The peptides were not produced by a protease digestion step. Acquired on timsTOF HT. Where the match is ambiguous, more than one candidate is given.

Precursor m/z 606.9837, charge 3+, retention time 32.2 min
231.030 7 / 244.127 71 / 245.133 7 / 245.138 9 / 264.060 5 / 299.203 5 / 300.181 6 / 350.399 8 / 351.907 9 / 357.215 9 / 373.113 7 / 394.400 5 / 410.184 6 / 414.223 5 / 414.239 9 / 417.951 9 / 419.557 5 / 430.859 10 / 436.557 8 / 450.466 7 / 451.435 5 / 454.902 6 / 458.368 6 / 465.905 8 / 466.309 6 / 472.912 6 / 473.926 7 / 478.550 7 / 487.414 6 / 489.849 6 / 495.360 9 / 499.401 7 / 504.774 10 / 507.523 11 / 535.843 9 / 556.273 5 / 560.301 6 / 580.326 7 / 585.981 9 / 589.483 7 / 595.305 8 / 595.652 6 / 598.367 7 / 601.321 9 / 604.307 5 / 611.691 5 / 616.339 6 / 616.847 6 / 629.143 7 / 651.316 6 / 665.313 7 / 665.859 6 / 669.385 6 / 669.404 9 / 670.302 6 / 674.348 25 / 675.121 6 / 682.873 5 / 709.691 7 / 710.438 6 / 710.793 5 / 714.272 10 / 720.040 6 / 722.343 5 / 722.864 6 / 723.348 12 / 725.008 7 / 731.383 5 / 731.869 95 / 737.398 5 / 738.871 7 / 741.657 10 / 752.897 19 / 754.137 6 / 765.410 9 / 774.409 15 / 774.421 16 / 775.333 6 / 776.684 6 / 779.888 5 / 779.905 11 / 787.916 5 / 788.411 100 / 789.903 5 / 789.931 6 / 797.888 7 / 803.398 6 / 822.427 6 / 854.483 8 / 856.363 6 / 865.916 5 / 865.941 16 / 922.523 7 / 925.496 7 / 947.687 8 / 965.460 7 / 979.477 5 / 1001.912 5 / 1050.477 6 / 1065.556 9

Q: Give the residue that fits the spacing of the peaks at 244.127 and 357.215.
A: A gap of 113.088 fits leucine or isoleucine (L/I), residue mass 113.084.

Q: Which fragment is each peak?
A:
- y3, 244.127
- y4, 357.215
- y10, 965.460
- b3, 299.203
- b4, 414.239
- b6, 598.367
- b7, 669.385
- b9, 854.483
- b10, 925.496
- b12²⁺, 560.301
- b13²⁺, 616.847
- b14²⁺, 674.348
- b15²⁺, 731.869
- b16²⁺, 788.411
- b15-H2O²⁺, 722.864
- b15-NH3²⁺, 723.348
- b16-NH3²⁺, 779.888

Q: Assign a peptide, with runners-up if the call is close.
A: KVADALANAAGHLDDLPGA [0.99]

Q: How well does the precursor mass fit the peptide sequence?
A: Calculated m/z 606.9830 implies an error of +1.2 ppm.

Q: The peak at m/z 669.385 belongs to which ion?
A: The peak at m/z 669.385 comes from b7, that is, the first 7 residues (KVADALA), charge 1+.